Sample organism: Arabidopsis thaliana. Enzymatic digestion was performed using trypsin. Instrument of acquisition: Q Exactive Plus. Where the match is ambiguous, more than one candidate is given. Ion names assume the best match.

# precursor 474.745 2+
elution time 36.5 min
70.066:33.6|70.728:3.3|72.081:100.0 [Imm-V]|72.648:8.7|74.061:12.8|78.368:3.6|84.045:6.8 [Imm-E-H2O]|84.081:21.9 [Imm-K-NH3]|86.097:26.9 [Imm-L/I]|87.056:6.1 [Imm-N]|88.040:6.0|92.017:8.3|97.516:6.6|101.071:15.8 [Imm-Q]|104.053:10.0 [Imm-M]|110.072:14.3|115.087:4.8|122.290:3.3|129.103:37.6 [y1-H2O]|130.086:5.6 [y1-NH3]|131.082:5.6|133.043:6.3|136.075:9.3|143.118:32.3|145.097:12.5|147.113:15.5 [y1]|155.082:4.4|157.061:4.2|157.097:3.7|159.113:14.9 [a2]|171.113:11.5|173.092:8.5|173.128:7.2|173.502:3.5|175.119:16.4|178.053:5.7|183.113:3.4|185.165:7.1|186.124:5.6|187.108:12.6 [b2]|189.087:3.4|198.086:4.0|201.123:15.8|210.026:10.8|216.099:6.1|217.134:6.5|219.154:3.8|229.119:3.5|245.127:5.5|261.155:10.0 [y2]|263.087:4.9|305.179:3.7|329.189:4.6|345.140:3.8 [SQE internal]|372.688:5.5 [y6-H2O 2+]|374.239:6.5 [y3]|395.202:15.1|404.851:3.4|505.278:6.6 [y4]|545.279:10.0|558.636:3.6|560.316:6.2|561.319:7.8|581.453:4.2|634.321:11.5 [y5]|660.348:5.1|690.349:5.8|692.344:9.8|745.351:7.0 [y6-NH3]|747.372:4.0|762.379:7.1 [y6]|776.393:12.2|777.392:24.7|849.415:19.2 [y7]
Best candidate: VSQEMINK
P(correct): 99%
Alternative assignments: none close
Molecular formula: C39H69N11O14S | Backbone bonds with an ion: 7 of 7 | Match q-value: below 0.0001 | Observed mass: 947.475 Da | Stretches of unproven order: none